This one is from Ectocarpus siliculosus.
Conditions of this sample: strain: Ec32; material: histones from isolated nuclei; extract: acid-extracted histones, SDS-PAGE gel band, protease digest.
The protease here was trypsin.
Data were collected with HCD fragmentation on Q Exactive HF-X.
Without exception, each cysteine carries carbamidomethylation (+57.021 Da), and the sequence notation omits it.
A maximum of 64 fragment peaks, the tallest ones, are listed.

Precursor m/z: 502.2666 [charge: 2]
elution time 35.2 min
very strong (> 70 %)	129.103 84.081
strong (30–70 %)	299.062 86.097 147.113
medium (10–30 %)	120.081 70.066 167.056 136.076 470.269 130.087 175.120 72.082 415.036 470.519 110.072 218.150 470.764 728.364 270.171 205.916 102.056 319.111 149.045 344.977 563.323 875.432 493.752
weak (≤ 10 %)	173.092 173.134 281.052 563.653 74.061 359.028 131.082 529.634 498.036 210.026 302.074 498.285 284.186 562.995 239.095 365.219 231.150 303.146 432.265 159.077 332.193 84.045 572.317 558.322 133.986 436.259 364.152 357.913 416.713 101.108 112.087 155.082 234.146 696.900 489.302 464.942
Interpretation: KFYEAFAK - confident, 99%
Mods: none
Formula: C50H70N10O12
Monoisotopic mass: 1002.5175 Da
Precursor error: +1.2 ppm
Cleavages seen: 6 of 7
Protein: Heat shock protein 90 (HSP2, D7FJU9)
Location: 419-426
Taxon: Ectocarpus siliculosus
Order not shown by the fragments: Y3-E4
Ions assigned:
- 129.103: y(1)-H2O
- 84.081: imm(K-NH3)
- 147.113: y(1)
- 120.081: imm(F)
- 136.076: imm(Y)
- 130.087: y(1)-NH3
- 218.150: y(2)
- 728.364: y(6)
- 102.056: imm(E)
- 875.432: y(7)
- 493.752: p-NH3++
- 365.219: y(3)
- 84.045: imm(E-H2O)
- 436.259: y(4)
- 101.108: a(1)